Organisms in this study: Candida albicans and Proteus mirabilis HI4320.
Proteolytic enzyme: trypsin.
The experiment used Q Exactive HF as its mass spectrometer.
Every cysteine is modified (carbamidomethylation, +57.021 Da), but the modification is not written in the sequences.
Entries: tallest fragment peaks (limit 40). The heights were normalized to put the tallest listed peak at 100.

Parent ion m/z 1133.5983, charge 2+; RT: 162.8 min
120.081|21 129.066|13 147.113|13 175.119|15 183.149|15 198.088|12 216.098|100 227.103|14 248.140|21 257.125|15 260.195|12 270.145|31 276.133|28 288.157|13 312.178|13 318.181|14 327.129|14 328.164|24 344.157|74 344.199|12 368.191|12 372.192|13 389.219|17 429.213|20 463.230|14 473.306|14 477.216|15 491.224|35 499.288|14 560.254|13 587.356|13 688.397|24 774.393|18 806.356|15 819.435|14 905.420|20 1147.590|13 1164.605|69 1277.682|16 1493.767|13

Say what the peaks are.
147.113 y1 | 260.195 y2 | 473.306 y4 | 587.356 y5 | 688.397 y6 | 819.435 y7 | 1164.605 y10 | 1277.682 y11 | 216.098 b2 | 344.157 b3 | 491.224 b4 | 1147.590 y10-NH3 | 198.088 b2-H2O | 327.129 b3-NH3 | 463.230 a4 | 248.140 int. QF-CO | 257.125 int. QQ | 276.133 int. QF | 318.181 int. FLG | 389.219 int. QFL | 477.216 int. PTFM | 120.081 immonium F

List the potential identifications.
1. SQQFLGLSQLPTFMTNNVIK (99%)

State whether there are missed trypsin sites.
None were missed.

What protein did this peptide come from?
Modulator of drug activity B (Putative subunit of NADPH quinone reductase) (mdaB, B4F091, Proteus mirabilis), residues 153 to 172.